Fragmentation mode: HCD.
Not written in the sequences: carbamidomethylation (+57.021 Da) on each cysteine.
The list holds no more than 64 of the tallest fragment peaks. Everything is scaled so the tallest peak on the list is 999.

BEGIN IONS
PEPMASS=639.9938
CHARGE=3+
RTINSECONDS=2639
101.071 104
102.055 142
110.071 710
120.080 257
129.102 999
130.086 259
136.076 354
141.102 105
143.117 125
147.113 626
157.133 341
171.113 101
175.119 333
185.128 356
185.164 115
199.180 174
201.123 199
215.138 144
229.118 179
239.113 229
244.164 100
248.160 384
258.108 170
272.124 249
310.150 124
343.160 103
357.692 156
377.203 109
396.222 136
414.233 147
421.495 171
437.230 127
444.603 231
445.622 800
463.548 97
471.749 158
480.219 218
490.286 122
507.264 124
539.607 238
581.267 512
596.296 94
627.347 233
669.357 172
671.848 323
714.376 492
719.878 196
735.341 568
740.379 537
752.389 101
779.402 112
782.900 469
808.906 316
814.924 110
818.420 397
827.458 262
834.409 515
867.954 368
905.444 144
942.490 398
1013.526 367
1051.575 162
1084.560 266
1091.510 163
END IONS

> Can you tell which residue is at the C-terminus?
Lysine, written K.

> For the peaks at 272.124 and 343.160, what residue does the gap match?
A difference of 71.036 is observed; it matches alanine (A), residue mass 71.037.

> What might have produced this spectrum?
(+43.01)-DIAHTPGVAADLSHIETK, 0.99

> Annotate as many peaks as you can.
immonium E 102.055; immonium H 110.071; y1-H2O 129.102; y1-NH3 130.086; int. VA-CO 143.117; y1 147.113; int. IA-CO 157.133; int. VA 171.113; int. IA 185.128; int. LS 201.123; int. DL 229.118; int. HT 239.113; y2 248.160; int. AAD 258.108; b2 272.124; int. AHT 310.150; b3 343.160; y6++ 357.692; y3 377.203; int. PGVAA 396.222; y7++ 414.233; y8++ 471.749; b4 480.219; y4 490.286; y9++ 507.264; b5 581.267; y5 627.347; y13++ 669.357; y6 714.376; y14++ 719.878; b7 735.341; y15-H2O++ 779.402; y16-H2O++ 814.924; y7 827.458; b8 834.409; b9 905.444; y8 942.490; y9 1013.526; y10 1084.560; b11 1091.510

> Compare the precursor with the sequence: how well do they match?
The computed m/z is 639.9937; the error is therefore +0.2 ppm.

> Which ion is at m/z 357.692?
m/z 357.692 is identified as y6++, representing the last 6 residues (SHIETK), charge 2+.